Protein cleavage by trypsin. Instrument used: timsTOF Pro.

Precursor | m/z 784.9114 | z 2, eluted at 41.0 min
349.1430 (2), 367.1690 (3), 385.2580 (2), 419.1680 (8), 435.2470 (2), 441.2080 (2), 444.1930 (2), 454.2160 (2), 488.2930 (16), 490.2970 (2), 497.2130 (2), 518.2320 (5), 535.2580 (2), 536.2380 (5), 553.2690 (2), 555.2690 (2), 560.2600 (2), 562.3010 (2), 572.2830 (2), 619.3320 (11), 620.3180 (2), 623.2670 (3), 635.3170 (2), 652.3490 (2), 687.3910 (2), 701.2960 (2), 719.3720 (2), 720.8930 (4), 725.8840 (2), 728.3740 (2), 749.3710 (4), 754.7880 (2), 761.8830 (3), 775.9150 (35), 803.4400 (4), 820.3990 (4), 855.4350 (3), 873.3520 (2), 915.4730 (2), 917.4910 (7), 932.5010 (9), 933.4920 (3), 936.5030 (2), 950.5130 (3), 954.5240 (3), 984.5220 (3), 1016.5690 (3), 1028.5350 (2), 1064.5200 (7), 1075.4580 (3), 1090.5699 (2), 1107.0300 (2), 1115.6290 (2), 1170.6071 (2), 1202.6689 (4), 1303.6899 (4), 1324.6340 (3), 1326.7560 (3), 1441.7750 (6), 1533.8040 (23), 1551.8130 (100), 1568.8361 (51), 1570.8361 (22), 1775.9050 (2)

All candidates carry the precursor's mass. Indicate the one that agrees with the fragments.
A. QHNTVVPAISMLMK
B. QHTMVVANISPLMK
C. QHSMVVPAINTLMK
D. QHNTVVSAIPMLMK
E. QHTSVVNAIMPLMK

Answer: E
b and y ions that find a matching peak: 3 for A, 6 for B, 3 for C, 6 for D and 13 for E.

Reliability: 0.90
Peak annotations:
367.1690,b3
488.2930,y4
535.2580,b5-H2O
536.2380,b5-NH3
553.2690,b5
619.3320,y5
635.3170,b6-NH3
652.3490,b6
720.8930,y13(2+)
749.3710,b7-NH3
775.9150,prec-H2O(2+)
803.4400,y7
820.3990,b8-NH3
917.4910,y8
932.5010,b9-H2O
933.4920,b9-NH3
950.5130,b9
1016.5690,y9
1064.5200,b10-NH3
1115.6290,y10
1202.6689,y11
1303.6899,y12
1568.8361,prec